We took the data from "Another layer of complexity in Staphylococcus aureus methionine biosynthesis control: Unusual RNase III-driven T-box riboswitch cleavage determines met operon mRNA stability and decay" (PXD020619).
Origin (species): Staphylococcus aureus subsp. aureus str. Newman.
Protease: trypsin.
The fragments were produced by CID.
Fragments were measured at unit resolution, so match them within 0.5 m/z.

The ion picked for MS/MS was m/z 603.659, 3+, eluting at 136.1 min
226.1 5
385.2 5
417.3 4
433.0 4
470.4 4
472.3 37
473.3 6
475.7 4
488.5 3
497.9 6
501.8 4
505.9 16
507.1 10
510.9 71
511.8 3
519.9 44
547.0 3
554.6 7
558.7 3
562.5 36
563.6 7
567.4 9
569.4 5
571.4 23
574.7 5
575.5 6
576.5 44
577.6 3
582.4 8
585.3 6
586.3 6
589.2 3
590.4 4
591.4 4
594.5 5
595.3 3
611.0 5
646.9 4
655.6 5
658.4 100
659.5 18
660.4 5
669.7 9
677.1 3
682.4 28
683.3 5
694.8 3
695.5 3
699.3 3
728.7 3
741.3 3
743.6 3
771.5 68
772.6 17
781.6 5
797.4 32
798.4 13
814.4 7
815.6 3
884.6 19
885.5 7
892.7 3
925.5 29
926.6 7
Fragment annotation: y3 = 385.2; y4 = 472.3; y5 = 571.4; y6 = 658.4; y7 = 771.5; y8 = 884.6; b4 = 569.4; b5 = 682.4; b6 = 797.4; b7 = 925.5; b8 2+ = 519.9; b9 2+ = 576.5; b11 2+ = 669.7; b8-H2O 2+ = 510.9; b9-H2O 2+ = 567.4; y4 isotope = 473.3; y6 isotope = 659.5; b5 isotope = 683.3; y7 isotope = 772.6; b6 isotope = 798.4; y8 isotope = 885.5; b7 isotope = 926.6
Top candidate: M[Oxidation]YE[Dehydrated]FLDKLISVSLPR
How sure: medium, 75%
Also possible: M[Oxidation]YEFLD[Dehydrated]KLISVSLPR - very low, 10%
Same sequence; the site is what is uncertain.
Neutral mass: 1807.955 Da